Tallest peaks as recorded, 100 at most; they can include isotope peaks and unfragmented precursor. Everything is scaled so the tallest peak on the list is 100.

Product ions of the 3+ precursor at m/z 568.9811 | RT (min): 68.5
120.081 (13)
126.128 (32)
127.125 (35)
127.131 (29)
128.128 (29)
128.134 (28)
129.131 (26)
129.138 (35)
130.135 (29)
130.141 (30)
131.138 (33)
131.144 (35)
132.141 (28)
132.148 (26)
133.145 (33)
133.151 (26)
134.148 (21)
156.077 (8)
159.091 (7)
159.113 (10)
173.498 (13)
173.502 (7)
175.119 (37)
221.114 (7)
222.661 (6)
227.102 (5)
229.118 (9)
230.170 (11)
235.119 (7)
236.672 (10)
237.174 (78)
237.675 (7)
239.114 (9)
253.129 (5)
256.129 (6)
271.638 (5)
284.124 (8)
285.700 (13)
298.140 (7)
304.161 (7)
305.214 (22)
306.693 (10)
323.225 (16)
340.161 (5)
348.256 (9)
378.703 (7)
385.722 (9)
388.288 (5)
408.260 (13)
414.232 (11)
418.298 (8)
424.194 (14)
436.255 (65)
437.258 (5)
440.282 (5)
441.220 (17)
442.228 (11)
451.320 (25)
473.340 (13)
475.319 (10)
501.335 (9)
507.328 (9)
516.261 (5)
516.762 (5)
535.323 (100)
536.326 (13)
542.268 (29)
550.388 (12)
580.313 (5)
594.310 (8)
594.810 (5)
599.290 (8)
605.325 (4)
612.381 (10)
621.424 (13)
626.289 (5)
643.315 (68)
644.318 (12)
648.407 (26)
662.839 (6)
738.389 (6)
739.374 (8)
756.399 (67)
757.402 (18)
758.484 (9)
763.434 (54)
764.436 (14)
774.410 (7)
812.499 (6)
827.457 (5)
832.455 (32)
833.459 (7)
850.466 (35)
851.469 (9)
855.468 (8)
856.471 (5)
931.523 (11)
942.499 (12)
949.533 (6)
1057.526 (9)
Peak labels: 175.119 y1 +R; 304.161 y2 +E; 441.220 y3 +H; 221.114 y3(2+); 542.268 y4 +T; 271.638 y4(2+); 643.315 y5 +T; 756.399 y6 +L; 378.703 y6(2+); 855.468 y7 +V; 942.499 y8 +S; 1057.526 y9 +D; 436.255 b1 +(+304.21)-M; 535.323 b2 +V; 648.407 b3 +L; 763.434 b4 +D; 850.466 b5 +S; 949.533 b6 +V; 424.194 y3-NH3; 626.289 y5-NH3; 738.389 y6-H2O; 739.374 y6-NH3; 832.455 b5-H2O; 931.523 b6-H2O; 408.260 a1; 507.328 a2; 229.118 int(LD); 239.114 int(TH); 340.161 int(TTH); 305.214 tag ion; 126.128 reporter; 127.125 reporter; 127.131 reporter; 128.128 reporter; 128.134 reporter; 129.131 reporter; 129.138 reporter; 130.135 reporter; 130.141 reporter; 131.138 reporter; 131.144 reporter; 132.141 reporter; 132.148 reporter; 133.145 reporter; 133.151 reporter; 134.148 reporter; 437.258 b1 iso1; 536.326 b2 iso1; 644.318 y5 iso1; 757.402 y6 iso1; 764.436 b4 iso1; 833.459 b5-H2O iso1; 851.469 b5 iso1; 856.471 y7 iso1
Proposed peptide: (+304.21)-MVLDSVLTTHER
Posterior probability: 0.99
Modifications: a TMTpro tag on the N-terminus
Precursor error: +0.8 ppm
Intensity explained: 73%
Bonds covered: 11 of 11
Protein: Mitochondrial ribosomal protein L48 (Mrpl48, A0ABK0LPD6)
Location: 296-307
Neutral mass: 1703.921 Da

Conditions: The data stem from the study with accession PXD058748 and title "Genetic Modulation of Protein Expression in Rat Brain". The analysed material came from Rattus norvegicus. Recorded for this sample: material: whole brain. Cleaved with trypsin. MS2 spectra: HCD, acquired on Orbitrap Fusion.